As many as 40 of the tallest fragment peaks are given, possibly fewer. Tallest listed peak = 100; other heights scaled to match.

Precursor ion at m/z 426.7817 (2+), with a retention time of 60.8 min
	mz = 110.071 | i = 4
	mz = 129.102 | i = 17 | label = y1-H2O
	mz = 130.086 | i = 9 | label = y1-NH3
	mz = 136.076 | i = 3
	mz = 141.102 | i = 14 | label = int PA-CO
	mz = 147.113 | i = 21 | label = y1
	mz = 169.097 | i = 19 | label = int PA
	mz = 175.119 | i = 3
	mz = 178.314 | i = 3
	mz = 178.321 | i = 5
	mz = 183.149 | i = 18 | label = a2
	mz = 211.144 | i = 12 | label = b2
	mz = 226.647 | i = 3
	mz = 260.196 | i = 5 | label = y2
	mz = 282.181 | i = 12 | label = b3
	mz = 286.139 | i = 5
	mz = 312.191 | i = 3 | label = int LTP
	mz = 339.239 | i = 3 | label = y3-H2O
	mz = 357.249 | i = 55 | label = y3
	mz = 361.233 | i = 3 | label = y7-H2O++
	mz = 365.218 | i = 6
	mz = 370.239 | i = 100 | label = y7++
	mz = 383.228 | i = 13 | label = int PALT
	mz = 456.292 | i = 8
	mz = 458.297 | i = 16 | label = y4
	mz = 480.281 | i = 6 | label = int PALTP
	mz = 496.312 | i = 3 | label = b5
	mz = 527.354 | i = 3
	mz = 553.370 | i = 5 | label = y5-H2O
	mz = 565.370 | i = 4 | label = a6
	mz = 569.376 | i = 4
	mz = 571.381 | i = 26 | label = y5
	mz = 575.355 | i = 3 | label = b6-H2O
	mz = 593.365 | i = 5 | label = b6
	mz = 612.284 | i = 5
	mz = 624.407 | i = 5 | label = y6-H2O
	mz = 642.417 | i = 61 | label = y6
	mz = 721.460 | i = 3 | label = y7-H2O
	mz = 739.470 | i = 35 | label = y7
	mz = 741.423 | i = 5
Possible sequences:
1) LPALTPLK (confident, 99%)
Mods: none
Theoretical neutral mass: 851.5480 Da
Precursor error: +0.9 ppm
Neutral mass: 851.549 Da

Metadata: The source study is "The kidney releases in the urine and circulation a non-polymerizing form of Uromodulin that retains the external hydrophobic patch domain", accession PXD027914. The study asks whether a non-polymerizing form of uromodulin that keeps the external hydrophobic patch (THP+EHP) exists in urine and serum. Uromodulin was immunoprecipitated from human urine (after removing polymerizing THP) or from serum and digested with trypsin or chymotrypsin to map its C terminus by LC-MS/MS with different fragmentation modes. Proteolysis: trypsin. Precursor fragmentation: HCD.